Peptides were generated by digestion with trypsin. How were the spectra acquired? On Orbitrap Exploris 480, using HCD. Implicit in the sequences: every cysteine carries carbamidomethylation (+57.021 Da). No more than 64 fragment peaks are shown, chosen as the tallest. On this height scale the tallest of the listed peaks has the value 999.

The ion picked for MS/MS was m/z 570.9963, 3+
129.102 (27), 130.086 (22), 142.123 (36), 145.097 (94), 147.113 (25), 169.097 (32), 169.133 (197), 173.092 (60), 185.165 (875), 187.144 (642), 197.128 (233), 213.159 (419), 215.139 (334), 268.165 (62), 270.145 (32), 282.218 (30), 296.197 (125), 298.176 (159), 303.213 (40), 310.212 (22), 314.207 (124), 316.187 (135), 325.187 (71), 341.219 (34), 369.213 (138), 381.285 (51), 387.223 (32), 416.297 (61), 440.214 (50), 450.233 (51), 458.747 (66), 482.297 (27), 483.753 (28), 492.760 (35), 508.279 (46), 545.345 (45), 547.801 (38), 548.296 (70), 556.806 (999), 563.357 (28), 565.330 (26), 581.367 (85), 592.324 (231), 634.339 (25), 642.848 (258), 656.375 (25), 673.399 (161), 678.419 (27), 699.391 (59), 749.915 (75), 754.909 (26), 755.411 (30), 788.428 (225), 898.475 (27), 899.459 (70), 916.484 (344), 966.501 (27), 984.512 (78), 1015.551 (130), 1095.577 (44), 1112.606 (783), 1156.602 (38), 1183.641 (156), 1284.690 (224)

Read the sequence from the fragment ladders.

From precursor m/z 570.9963 and charge 3+, the neutral mass comes to 1709.967 Da.

The y ladder begins at 19.018 (water plus a proton) and is read from the C-terminus:
y1 147.113: +128.095 = K
y2 303.213: +156.100 = R
y3 416.297: +113.084 = L/I
y4 545.345: +129.048 = E
y5 673.399: +128.054 = Q
y6 788.428: +115.029 = D
y7 916.484: +128.056 = Q
y8 1015.551: +99.067 = V
y9 1112.606: +97.055 = P
y10 1183.641: +71.035 = A
y11 1284.690: +101.049 = T
MH+ - last y ion: 426.28 = a gap of unknown composition

b-ion series, N-terminus onward, starting at 1.007 (a proton):
b2 213.159: +212.152 = possibly L/I + V (order not shown)
b3 314.207: +101.048 = T

The complement of y 1284.690 lies 113.08 from b 314.207: L/I

What the steps support is <gap 212.152>TLTAPVQDQELRK; they leave the rest open. I and L are not distinguished.

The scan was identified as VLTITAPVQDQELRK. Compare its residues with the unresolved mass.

VL weighs 212.152, for the gap of 212.152.
The whole peptide comes to 1709.968 Da, against 1709.967 measured.

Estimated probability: 99%
Peak labels: 129.10 y1-H2O, 130.09 y1-NH3, 145.10 internal TA-CO, 147.11 y1, 169.10 internal AP, 169.13 internal PV-CO, 173.09 internal TA, 185.17 a2, 187.14 internal LT-CO, 197.13 internal PV, 213.16 b2, 215.14 internal LT, 268.17 internal APV, 270.15 internal TAP, 296.20 b3-H2O, 298.18 internal TIT-H2O, 303.21 y2, 314.21 b3, 316.19 internal TIT, 325.19 internal PVQ, 369.21 internal TAPV, 387.22 internal TITA, 416.30 y3, 440.21 internal PVQD, 450.23 y7-NH3^2+, 458.75 y7^2+, 508.28 y8^2+, 545.35 y4, 547.80 y9-H2O^2+, 548.30 y9-NH3^2+, 556.81 y9^2+, 581.37 b6-H2O, 592.32 y10^2+, 634.34 y11-NH3^2+, 642.85 y11^2+, 656.38 y5-NH3, 673.40 y5, 678.42 b7-H2O, 699.39 y12^2+, 749.92 y13^2+, 788.43 y6, 898.48 y7-H2O, 899.46 y7-NH3, 916.48 y7, 1015.55 y8, 1095.58 y9-NH3, 1112.61 y9, 1183.64 y10, 1284.69 y11